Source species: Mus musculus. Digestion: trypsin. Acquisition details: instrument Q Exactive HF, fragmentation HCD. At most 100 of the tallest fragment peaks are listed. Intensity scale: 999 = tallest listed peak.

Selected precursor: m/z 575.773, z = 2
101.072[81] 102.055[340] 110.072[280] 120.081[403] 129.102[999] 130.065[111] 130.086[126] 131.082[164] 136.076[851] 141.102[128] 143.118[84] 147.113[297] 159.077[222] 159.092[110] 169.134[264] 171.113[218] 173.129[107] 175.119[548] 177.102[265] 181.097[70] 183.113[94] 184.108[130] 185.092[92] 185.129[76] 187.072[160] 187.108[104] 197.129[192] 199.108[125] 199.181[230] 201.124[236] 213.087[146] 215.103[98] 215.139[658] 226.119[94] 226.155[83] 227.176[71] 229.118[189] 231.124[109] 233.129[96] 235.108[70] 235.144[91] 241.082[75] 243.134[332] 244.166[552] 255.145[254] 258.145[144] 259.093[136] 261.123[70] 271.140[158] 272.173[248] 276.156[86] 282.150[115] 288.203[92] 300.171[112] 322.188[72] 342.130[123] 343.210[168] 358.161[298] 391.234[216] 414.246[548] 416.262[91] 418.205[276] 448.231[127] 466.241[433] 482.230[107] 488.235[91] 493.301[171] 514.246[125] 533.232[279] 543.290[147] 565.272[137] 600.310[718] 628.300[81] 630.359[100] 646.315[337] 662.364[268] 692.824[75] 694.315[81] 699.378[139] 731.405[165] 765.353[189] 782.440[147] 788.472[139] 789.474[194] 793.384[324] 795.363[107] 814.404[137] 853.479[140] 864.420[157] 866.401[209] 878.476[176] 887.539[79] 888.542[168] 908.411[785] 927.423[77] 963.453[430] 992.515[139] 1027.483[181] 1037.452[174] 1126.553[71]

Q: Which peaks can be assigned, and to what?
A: y1 +R = 175.12 | y3 +NE = 418.21 | y4 +D = 533.23 | y5 +L = 646.32 | y6 +F = 793.38 | y7 +D = 908.41 | y8 +E = 1037.45 | b2 +LE = 243.13 | b3 +D = 358.16 | y5-H2O = 628.30 | a2 = 215.14 | immonium E = 102.06 | immonium F = 120.08

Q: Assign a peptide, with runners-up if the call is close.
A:
1. LEDFLDNER: very high

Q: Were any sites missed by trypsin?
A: None were missed.